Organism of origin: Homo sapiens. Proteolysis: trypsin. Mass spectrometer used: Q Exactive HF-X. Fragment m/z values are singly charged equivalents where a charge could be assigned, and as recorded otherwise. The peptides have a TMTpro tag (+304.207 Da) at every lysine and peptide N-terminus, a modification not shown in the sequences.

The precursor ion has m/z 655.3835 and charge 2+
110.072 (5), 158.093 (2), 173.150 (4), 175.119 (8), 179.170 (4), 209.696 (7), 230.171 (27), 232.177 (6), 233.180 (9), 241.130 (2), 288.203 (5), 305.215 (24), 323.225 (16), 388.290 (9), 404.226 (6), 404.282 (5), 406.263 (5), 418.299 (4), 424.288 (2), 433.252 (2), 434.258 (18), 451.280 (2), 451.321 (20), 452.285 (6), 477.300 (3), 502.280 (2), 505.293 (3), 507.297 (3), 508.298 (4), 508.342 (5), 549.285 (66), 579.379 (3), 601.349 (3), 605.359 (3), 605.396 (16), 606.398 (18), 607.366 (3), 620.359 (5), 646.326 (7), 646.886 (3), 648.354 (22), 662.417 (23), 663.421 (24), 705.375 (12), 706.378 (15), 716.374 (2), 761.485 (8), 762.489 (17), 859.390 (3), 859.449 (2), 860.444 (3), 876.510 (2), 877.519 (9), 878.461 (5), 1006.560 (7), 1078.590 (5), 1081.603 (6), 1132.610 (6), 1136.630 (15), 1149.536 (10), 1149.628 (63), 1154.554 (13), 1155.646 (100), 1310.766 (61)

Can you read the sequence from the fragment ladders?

The precursor m/z of 655.3835 at charge 2+ translates to a neutral mass of 1308.752 Da.

y ions in order from the C-terminus, measured from water plus a proton (19.018):
y1 451.321: +432.303 = K(+304.21)
y2 508.342: +57.021 = G
y3 605.396: +97.054 = P
y4 662.417: +57.021 = G
y5 761.485: +99.068 = V
y6 876.510: +115.025 = D
Last y -> MH+ (whole peptide): 433.25 = E with the terminal +304.21

Series: b; read from: N-terminus; start: a proton (1.007):
b1 434.258: +433.251 = E with the terminal +304.21
b2 549.285: +115.027 = D
b3 648.354: +99.069 = V
b4 705.375: +57.021 = G
b6 859.449: +154.074 = perhaps G + P (order unknown)
Last b -> MH+ - H2O (whole peptide): 432.30 = K(+304.21)

The peptide that matches is EDVGPGK, with a calculated mass of 1308.753 Da.

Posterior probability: 99%
Peak identities: b2 549.285, tag ion 305.215, y4 662.417, b3 648.354, y1 451.321, b1 434.258, y3 605.396, b4 705.375, y5 761.485, y2 508.342, a1 406.263, a3 620.359, y6 876.510, b6 859.449